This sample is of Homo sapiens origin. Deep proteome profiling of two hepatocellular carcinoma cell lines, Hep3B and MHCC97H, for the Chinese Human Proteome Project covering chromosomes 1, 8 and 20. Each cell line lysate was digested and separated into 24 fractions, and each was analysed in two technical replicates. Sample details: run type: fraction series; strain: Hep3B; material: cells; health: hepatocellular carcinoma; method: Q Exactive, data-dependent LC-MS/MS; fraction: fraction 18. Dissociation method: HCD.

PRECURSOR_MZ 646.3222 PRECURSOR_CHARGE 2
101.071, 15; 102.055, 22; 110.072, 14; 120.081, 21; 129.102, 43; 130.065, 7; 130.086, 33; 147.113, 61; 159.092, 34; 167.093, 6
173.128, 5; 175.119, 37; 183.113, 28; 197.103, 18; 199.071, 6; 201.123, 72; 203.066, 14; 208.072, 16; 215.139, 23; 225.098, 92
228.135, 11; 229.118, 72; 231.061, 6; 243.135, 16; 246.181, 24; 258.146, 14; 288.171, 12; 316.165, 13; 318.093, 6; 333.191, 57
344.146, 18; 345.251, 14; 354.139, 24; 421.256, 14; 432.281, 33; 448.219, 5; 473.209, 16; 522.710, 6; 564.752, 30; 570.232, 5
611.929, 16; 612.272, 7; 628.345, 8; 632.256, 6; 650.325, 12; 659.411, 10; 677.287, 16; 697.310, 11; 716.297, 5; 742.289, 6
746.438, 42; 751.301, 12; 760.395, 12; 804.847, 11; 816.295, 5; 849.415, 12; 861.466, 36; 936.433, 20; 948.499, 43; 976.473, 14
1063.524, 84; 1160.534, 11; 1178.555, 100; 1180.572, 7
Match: LDDSDSNLSVVK
Estimated confidence: 50%
Not ruled out: IDDSDSNLSVVK 50%
I/L variants: identical fragment masses.
Observed mass: 1290.630 Da
Fragment assignments, assuming the first: 147.11 [y1], 246.18 [y2], 345.25 [y3], 432.28 [y4], 659.41 [y6], 746.44 [y7], 861.47 [y8], 948.50 [y9], 1063.52 [y10], 1178.56 [y11], 229.12 [b2], 344.15 [b3], 129.10 [y1-H2O], 130.09 [y1-NH3], 1160.53 [y11-H2O], 201.12 [a2], 203.07 [internal DS], 228.14 [internal NL], 231.06 [internal DD], 318.09 [internal DDS]